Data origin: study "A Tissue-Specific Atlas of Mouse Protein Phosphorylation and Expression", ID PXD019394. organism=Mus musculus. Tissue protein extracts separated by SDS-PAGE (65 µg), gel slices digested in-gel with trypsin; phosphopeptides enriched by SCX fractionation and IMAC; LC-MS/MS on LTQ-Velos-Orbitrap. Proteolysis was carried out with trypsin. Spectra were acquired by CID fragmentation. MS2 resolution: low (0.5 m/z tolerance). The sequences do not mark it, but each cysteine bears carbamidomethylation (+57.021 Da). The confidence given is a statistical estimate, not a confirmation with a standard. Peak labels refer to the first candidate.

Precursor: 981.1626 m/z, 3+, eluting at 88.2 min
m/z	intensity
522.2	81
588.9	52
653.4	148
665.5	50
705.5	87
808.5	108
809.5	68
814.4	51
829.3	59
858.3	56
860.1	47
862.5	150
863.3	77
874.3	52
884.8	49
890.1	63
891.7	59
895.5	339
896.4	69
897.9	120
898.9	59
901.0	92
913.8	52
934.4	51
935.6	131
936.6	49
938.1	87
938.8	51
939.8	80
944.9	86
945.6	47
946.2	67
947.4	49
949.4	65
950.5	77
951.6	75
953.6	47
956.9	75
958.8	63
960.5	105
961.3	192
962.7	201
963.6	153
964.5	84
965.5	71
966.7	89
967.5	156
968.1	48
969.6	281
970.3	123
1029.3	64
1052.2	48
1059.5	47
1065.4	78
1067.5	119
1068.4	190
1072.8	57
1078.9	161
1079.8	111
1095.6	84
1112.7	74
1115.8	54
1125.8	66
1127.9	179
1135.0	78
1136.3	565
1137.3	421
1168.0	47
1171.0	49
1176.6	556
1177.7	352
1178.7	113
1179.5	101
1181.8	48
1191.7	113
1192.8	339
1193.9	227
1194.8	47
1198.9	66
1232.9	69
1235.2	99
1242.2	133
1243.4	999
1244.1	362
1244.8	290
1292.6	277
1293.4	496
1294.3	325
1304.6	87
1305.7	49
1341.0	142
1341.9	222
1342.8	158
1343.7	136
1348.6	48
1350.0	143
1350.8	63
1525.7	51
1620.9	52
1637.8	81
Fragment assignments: 705.5 y6 | 808.5 b7 | 809.5 b7 M+1 | 895.5 y23 3+ | 960.5 y8-H2O | 1067.5 y18 2+ or a9 | 1095.6 b9 | 1136.3 y19 2+ | 1176.6 y10 | 1177.7 y10 M+1 | 1191.7 b20-H2O 2+ | 1192.8 y20 2+ | 1243.4 y21 2+ | 1292.6 y22 2+ | 1293.4 b22 2+ | 1304.6 y11 | 1305.7 y11 M+1 | 1350.0 b23 2+ | 1637.8 b14
Assignment: EEVVTIDTWMQGLLKPTCLYGQLPK with a sodium ion in place of a proton (+21.982 Da); the site is not settled
Estimated probability: 0.90